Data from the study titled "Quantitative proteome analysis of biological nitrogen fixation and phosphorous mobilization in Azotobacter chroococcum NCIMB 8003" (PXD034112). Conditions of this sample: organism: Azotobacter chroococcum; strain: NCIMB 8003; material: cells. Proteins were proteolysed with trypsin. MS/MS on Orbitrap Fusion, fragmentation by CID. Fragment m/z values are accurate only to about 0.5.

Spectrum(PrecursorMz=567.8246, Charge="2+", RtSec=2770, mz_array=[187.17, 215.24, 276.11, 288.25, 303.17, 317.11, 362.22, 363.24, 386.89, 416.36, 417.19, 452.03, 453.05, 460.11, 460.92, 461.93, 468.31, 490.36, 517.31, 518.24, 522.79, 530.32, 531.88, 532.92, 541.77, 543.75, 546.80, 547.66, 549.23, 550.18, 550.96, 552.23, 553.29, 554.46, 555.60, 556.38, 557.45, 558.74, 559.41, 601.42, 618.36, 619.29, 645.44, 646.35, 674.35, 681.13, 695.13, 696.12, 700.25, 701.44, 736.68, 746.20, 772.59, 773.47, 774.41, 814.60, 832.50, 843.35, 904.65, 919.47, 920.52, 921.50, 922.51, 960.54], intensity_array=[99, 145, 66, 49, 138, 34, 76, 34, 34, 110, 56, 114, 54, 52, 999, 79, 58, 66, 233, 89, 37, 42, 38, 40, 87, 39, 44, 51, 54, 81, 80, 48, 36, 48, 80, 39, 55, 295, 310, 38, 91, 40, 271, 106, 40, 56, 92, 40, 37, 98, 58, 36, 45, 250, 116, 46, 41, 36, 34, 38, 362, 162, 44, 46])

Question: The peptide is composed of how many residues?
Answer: 9 amino acid residues.

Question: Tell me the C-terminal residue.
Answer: R = arginine.

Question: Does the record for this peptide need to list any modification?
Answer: No reportable modification.

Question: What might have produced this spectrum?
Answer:
#1 TLFQQTLQR (99%)

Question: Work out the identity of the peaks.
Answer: y7++ = 460.92 | y7 = 920.52 | precursor-H2O++ = 558.74 | y5 = 645.44 | y6 = 773.47 | y4 = 517.31 | y7 M+1 = 921.50 | b2 = 215.24 | y2 = 303.17 | y6 M+1 = 774.41 | y7-H2O++ = 452.03 | y3 = 416.36 | y5 M+1 = 646.35 | a2 = 187.17 | b6-H2O = 701.44 | b5 = 618.36 | y4 M+1 = 518.24 | b3 = 362.22 | b4 = 490.36 | b8 = 960.54 | b7 = 832.50 | b5 M+1 = 619.29 | b5-NH3 = 601.42

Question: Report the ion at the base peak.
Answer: The ion observed at m/z 460.92 is y7++. It represents the last 7 residues (FQQTLQR), charge 2+.

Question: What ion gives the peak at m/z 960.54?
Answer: m/z 960.54 is assigned as b8, that is, the first 8 residues (TLFQQTLQ), charge 1+.

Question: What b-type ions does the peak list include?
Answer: b2, b3, b4, b5, b7 and b8.

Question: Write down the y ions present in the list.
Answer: y2, y3, y4, y5, y6 and y7.